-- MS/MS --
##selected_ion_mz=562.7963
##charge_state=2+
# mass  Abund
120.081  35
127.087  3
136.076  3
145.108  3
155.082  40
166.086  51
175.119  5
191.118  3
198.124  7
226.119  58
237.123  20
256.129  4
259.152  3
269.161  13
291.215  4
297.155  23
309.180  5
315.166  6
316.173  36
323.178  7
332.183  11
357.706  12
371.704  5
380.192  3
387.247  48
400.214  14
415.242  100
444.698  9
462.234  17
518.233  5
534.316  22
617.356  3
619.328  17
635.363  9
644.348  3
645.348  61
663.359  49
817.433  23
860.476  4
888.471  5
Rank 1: (itraq4)-GGGVFTPGAAF
Posterior probability: 0.99
Alternative assignments: none in contention
Modified residues: an iTRAQ 4-plex tag on the N-terminus
Molecular formula: C50[13C]3H77N12[15N]O14
Calculated mass: 1123.5784 Da
Precursor mass error: -0.3 ppm
Explained intensity: 79%
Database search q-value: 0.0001
Organism: Mus musculus
Measured neutral mass: 1123.578 Da
Peaks accounted for:
120.081,F immonium
127.087,int. PG-CO
145.108,whole tag
155.082,int. PG
166.086,y1
226.119,int. PGA
237.123,y2
256.129,int. TPG
259.152,b2
297.155,int. PGAA
316.173,b3
387.247,a4
415.242,b4
462.234,y5
635.363,a6
645.348,b6-H2O
663.359,b6
817.433,b8
860.476,a9
888.471,b9

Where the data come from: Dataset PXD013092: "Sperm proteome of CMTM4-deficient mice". Organism: Mus musculus. Sample conditions: material: sperm; itraq mix: Cmtm4 knockout and wild type. The protein sample was treated with trypsin for digestion. The peptides were measured on Q Exactive.